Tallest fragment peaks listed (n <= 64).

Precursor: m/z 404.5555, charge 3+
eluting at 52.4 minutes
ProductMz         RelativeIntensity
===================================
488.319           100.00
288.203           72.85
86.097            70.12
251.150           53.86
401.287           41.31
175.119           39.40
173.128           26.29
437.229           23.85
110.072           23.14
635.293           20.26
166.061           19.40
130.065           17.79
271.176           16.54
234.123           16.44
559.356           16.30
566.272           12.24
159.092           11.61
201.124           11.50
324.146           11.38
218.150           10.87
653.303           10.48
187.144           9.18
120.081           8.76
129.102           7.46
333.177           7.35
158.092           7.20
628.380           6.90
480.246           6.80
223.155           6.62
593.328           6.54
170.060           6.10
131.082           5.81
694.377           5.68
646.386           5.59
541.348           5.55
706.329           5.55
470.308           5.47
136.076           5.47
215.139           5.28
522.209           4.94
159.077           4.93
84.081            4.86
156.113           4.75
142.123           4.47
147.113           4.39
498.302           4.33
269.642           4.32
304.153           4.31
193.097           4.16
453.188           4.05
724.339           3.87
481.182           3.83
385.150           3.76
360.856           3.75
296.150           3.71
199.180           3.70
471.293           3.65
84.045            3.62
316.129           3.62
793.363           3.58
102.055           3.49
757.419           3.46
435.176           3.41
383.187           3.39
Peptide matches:
1. IHWESASLLR	confident
Formula: C55H86N16O15; Share of listed intensity explained: 77%; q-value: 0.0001; Protein match: Complement C3 (C3, P01024); Residues the ladder does not order: I1-H2
Ions assigned:
ion	m/z
y4+	488.319
y2+	288.203
immonium L/I	86.097
b2+	251.150
y3+	401.287
y1+	175.119
int(SL-CO)	173.128
b3+	437.229
immonium H	110.072
b5-H2O+	635.293
y2-NH3+	271.176
y5+	559.356
b4+	566.272
immonium W	159.092
int(SL)	201.124
int(HW)	324.146
b5+	653.303
y1-NH3+	158.092
y6-H2O+	628.380
a2+	223.155
int(SA-CO)	131.082
y6+	646.386
y5-H2O+	541.348
b6-H2O+	706.329
y4-H2O+	470.308
int(SA)	159.077
int(HWE)	453.188
b6+	724.339
int(HW-CO)	296.150
y4-NH3+	471.293
immonium E-H2O	84.045
int(WE)	316.129
b7-H2O+	793.363
immonium E	102.055
y7-H2O+	757.419
int(HWE-H2O)	435.176

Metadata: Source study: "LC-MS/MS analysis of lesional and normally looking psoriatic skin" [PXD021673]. The sample originates from Homo sapiens. Conditions of this sample: material: healthy skin; clinical group: healthy volunteer. Protease: trypsin. Tandem mass spectra were obtained on Q Exactive by means of HCD fragmentation.